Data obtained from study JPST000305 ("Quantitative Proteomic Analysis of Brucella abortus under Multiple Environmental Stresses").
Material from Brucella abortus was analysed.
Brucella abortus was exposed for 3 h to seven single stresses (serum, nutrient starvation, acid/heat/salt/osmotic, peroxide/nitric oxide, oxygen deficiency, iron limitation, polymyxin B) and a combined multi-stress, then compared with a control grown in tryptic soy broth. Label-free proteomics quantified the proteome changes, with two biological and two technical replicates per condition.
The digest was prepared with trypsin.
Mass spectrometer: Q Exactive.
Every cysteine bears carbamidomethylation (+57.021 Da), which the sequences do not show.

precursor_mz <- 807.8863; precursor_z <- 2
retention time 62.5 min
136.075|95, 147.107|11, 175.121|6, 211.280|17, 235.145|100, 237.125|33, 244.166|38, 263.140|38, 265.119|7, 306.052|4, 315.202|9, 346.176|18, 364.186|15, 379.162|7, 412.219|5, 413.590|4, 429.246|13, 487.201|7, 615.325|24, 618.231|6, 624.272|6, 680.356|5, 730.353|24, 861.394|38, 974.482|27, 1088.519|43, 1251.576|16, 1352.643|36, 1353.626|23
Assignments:
244.166  y2 +PK
315.202  y3 +A
429.246  y4 +N
615.325  y5 +W
730.353  y6 +D
861.394  y7 +M
974.482  y8 +L
1088.519  y9 +N
1251.576  y10 +Y
1352.643  y11 +T
263.140  b2 +YV
364.186  b3 +T
412.219  y4-NH3
346.176  b3-H2O
624.272  b5-NH3
235.145  a2
237.125  int(TY-CO)
265.119  int(TY)
379.162  int(TYN)
136.075  Y immonium
Best hit: YVTYNLMDWNAPK - near certain
Elemental formula: C75H107N17O21S | Error: +2.0 ppm | Explained intensity: 88% | Cleavages seen: 10 of 12 | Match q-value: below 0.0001